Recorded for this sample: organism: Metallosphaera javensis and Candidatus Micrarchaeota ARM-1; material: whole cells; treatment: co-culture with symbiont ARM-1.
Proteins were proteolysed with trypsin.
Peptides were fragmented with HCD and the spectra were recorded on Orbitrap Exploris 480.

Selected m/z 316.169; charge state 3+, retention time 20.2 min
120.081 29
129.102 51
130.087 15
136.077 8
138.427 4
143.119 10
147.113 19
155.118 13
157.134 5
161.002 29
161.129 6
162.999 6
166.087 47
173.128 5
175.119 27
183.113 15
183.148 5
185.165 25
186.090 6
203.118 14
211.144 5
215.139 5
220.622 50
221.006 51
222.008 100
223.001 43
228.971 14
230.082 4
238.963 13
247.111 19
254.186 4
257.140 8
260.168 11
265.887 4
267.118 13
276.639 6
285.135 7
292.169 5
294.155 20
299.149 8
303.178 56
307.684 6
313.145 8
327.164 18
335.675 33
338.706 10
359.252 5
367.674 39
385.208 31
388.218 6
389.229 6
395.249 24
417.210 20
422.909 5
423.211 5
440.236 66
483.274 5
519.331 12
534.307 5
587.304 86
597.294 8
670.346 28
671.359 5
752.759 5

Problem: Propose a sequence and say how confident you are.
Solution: {"IVM(ox)FHGAR": 0.99}

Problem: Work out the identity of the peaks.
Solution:
* 175.119 = y1
* 303.178 = y3
* 440.236 = y4
* 220.622 = y4(2+)
* 587.304 = y5
* 294.155 = y5(2+)
* 367.674 = y6(2+)
* 417.210 = y7(2+)
* 423.211 = y4-17
* 670.346 = y6-64
* 335.675 = y6-64(2+)
* 385.208 = y7-64(2+)
* 185.165 = a2
* 120.081 = Imm-F

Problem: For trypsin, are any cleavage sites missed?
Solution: It has none.

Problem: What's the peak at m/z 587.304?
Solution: m/z 587.304 is assigned as y5, that is, the last 5 residues (FHGAR), charge 1+.